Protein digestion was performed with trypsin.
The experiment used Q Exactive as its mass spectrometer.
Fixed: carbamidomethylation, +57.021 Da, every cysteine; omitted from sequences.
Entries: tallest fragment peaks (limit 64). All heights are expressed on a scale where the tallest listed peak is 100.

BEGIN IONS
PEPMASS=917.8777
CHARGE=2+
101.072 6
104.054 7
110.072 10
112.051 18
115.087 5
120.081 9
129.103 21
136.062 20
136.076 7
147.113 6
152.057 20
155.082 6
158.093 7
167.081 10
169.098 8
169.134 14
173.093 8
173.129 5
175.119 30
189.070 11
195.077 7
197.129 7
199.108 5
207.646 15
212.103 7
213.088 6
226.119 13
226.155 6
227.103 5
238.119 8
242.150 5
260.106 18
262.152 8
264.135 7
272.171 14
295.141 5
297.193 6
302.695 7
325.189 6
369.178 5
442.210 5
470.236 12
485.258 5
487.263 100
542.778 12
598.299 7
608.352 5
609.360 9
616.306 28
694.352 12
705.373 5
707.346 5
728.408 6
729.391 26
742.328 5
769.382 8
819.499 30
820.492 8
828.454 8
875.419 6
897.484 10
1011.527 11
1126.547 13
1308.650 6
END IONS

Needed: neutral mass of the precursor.
1833.741 Da [(m/z − 1.00728) × 2].

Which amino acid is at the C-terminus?
Arginine, i.e. R.

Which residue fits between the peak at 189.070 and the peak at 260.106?
The gap equals 71.036 and corresponds to alanine (A), which has a residue mass of 71.037.

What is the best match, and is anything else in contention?
MGAAS(ph)LDNS(ph)VIEPSQR, 99%

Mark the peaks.
175.119 [y1 +R] | 487.263 [y4 +PSQ] | 616.306 [y5 +E] | 729.391 [y6 +I] | 828.454 [y7 +V] | 189.070 [b2 +MG] | 260.106 [b3 +A] | 158.093 [y1-NH3] | 470.236 [y4-NH3] | 598.299 [y5-H2O] | 897.484 [y8-H3PO4] | 1011.527 [y9-H3PO4] | 1126.547 [y10-H3PO4] | 199.108 [internal-EP-CO] | 227.103 [internal-EP] | 101.072 [Imm-Q] | 104.054 [Imm-M]

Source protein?
Uncharacterized protein (NCU00068, U9W307), residues 991 to 1006.

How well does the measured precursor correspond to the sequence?
Expected m/z 917.8757; deviation +2.1 ppm.

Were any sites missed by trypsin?
No site was missed.

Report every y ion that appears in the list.
y1, y4, y5, y6 and y7.